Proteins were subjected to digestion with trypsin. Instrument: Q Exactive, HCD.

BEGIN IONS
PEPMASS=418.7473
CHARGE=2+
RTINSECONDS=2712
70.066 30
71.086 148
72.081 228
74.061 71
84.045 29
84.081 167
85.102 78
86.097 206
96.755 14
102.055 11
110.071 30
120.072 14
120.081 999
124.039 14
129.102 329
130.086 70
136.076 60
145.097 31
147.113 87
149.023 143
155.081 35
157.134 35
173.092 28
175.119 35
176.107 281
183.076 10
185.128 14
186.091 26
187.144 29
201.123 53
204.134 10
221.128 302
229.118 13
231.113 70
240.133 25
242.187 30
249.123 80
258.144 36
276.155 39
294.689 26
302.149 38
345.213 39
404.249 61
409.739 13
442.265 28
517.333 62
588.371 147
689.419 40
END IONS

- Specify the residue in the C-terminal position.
  That is lysine (K).

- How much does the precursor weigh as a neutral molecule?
  Evaluating 2 × (m/z − 1.00728) gives 835.480 Da.

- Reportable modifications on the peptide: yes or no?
  No, none to report.

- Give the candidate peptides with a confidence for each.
  1. FTALKEK, 99%

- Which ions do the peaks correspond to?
  74.061 Imm-T | 84.045 Imm-E-18 | 84.081 Imm-K-17 | 86.097 Imm-L/I | 102.055 Imm-E | 120.081 Imm-F | 129.102 y1-18 | 130.086 y1-17 | 145.097 int TA-28 | 147.113 y1 | 155.081 int TA-18 | 157.134 int AL-28 | 173.092 int TA | 185.128 int AL | 221.128 a2 | 231.113 b2-18 | 242.187 int LK | 249.123 b2 | 258.144 y2-18 | 276.155 y2 | 294.689 y5^2 | 302.149 b3-18 | 345.213 y6^2 | 404.249 y3 | 409.739 prec-18^2 | 442.265 int ALKE | 517.333 y4 | 588.371 y5 | 689.419 y6

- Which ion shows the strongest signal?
  Ion: Imm-F. m/z: 120.081. Corresponds to the immonium ion of phenylalanine.

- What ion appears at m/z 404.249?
  The peak at m/z 404.249 is the ion y3, which here means the last 3 residues (KEK), charge 1+.

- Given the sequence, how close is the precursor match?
  Calculated m/z: 418.7475; error: -0.4 ppm.